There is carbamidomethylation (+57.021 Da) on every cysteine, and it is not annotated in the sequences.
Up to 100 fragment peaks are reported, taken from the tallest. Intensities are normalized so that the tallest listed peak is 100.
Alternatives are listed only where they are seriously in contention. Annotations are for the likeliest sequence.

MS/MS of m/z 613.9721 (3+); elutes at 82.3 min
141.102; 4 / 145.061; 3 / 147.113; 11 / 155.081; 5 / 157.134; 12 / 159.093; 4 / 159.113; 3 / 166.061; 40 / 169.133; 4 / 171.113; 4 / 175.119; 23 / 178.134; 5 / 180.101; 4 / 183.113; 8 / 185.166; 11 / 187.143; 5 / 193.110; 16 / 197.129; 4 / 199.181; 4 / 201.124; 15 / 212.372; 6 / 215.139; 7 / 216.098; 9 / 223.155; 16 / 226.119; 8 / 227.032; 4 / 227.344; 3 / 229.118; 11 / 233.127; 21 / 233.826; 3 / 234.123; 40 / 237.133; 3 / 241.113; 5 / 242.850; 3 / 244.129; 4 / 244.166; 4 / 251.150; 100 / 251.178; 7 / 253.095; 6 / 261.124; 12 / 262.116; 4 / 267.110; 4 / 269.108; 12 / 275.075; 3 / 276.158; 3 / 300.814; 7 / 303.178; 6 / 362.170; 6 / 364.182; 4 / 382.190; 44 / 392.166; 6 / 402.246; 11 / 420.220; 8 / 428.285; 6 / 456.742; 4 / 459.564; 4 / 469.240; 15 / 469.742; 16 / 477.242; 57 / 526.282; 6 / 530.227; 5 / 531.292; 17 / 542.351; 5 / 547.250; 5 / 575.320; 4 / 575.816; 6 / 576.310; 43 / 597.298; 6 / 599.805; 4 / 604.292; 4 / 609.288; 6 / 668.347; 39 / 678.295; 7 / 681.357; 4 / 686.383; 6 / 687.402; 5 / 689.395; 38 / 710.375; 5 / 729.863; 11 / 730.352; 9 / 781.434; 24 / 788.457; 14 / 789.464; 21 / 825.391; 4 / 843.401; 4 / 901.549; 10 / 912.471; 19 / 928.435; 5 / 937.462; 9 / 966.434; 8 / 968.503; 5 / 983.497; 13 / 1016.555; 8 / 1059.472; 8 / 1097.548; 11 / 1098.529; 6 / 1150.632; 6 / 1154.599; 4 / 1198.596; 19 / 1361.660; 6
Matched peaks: y1 (175.119) | y3-NH3++ (193.110) | a2 (223.155) | b2 (251.150) | y2 (303.178) | internal-PYT (362.170) | b3-H2O (364.182) | b3 (382.190) | internal-MPY (392.166) | y3 (402.246) | y7++ (456.742) | y4 (531.292) | internal-PYTNA (547.250) | y10++ (599.805) | y5 (668.347) | internal-PYTNAM (678.295) | y12++ (729.863) | y6 (781.434) | y7 (912.471) | b8 (928.435) | y8 (983.497) | b9 (1059.472) | y9 (1097.548) | y10 (1198.596) | y11 (1361.660)
Sequence: IHMPYTNAMIHEVQR - 99%
Modifications: none
Molecular formula: C80H126N24O22S2
Calculated monoisotopic mass: 1838.8920 Da
Mass error: +1.3 ppm
Share of listed intensity explained: 38%
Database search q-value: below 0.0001
Source protein: Cytochrome P450 2C12, female-specific (Cyp2c12, P11510)
Precursor neutral mass: 1838.894 Da
Probably co-isolated: LDKSQIHDIVLVGGSTR (3+, m/z 613.34): b2 (229.118) | y4 (420.220) | y5 (477.242) | y6 (576.310) | y7 (689.395) | y8 (788.457) | y9 (901.549)

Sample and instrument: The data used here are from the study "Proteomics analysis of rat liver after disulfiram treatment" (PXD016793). Sample: Rattus norvegicus. Conditions of this sample: strain: Sprague-Dawley; material: liver; treatment: disulfiram; dose: 100 mg/kg body weight; medium: standard diet; time: 12 weeks. Proteins were proteolysed with trypsin. Which instrument and fragmentation? Q Exactive and HCD.